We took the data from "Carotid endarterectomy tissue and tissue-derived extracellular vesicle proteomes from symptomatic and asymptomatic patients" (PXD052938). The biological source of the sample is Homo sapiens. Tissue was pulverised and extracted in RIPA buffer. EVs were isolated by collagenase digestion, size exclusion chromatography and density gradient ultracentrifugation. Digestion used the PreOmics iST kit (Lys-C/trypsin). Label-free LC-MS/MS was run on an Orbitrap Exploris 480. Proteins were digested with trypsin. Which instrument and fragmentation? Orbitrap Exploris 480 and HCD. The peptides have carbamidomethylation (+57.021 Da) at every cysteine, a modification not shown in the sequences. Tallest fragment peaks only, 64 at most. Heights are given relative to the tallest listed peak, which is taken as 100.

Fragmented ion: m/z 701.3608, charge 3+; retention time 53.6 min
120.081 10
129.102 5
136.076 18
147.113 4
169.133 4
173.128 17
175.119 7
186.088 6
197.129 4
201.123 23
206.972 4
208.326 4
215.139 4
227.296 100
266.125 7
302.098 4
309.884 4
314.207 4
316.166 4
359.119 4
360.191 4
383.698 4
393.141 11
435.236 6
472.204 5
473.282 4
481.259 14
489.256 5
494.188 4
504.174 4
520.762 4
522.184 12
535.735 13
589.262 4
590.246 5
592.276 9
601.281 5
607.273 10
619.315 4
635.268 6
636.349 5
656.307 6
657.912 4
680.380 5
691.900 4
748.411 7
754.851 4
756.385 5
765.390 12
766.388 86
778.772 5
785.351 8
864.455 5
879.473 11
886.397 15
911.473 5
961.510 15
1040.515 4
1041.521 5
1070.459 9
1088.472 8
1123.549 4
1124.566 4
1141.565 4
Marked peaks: none
Possible identities: unassigned
Observed mass: 2101.061 Da